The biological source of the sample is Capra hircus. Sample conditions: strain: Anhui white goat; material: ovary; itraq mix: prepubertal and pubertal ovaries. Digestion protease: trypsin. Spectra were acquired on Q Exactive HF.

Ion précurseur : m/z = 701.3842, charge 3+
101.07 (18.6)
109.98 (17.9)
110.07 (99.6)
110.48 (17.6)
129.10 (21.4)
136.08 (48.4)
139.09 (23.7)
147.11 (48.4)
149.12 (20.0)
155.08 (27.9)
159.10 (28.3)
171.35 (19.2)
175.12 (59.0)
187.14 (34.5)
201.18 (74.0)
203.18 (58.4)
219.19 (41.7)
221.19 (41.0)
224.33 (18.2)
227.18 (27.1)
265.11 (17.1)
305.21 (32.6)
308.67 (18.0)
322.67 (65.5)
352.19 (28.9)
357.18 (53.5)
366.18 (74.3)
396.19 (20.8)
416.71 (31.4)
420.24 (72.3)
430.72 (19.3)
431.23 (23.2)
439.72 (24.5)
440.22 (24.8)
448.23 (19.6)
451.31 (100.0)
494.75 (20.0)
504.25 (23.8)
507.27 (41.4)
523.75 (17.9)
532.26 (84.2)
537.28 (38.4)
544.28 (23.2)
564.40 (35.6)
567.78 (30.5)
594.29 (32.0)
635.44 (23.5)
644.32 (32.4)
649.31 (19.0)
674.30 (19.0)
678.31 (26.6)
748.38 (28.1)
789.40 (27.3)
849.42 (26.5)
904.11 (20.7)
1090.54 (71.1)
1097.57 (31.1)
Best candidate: [iTRAQ8plex]-DSHSFQGAYGLALK[iTRAQ8plex] (very high, 99%)
Mods: an iTRAQ 8-plex tag on the N-terminus and an iTRAQ 8-plex tag on K14
Chemical formula: C81[13C]14H148N24[15N]2O27
Calculated mass: 2101.1418 Da
Precursor mass error: -5.2 ppm
Neutral mass: 2101.131 Da
Annotation:
101.07 (18.6) "imm. Q"
109.98 (17.9) "none"
110.07 (99.6) "imm. H"
110.48 (17.6) "none"
129.10 (21.4) "none"
136.08 (48.4) "imm. Y"
139.09 (23.7) "none"
147.11 (48.4) "none"
149.12 (20.0) "none"
155.08 (27.9) "none"
159.10 (28.3) "none"
171.35 (19.2) "none"
175.12 (59.0) "none"
187.14 (34.5) "none"
201.18 (74.0) "none"
203.18 (58.4) "none"
219.19 (41.7) "none"
221.19 (41.0) "none"
224.33 (18.2) "none"
227.18 (27.1) "none"
265.11 (17.1) "none"
305.21 (32.6) "whole tag"
308.67 (18.0) "none"
322.67 (65.5) "b3^2+"
352.19 (28.9) "none"
357.18 (53.5) "b4-H2O^2+"
366.18 (74.3) "b4^2+"
396.19 (20.8) "none"
416.71 (31.4) "none"
420.24 (72.3) "b1"
430.72 (19.3) "b5-H2O^2+"
431.23 (23.2) "none"
439.72 (24.5) "b5^2+"
440.22 (24.8) "b5^2+ isotope"
448.23 (19.6) "none"
451.31 (100.0) "y1"
494.75 (20.0) "b6-H2O^2+"
504.25 (23.8) "none"
507.27 (41.4) "b2"
523.75 (17.9) "b7-NH3^2+"
532.26 (84.2) "b7^2+"
537.28 (38.4) "none"
544.28 (23.2) "none"
564.40 (35.6) "y2"
567.78 (30.5) "b8^2+"
594.29 (32.0) "none"
635.44 (23.5) "y3"
644.32 (32.4) "b3"
649.31 (19.0) "b9^2+"
674.30 (19.0) "none"
678.31 (26.6) "none"
748.38 (28.1) "none"
789.40 (27.3) "none"
849.42 (26.5) "none"
904.11 (20.7) "none"
1090.54 (71.1) "none"
1097.57 (31.1) "none"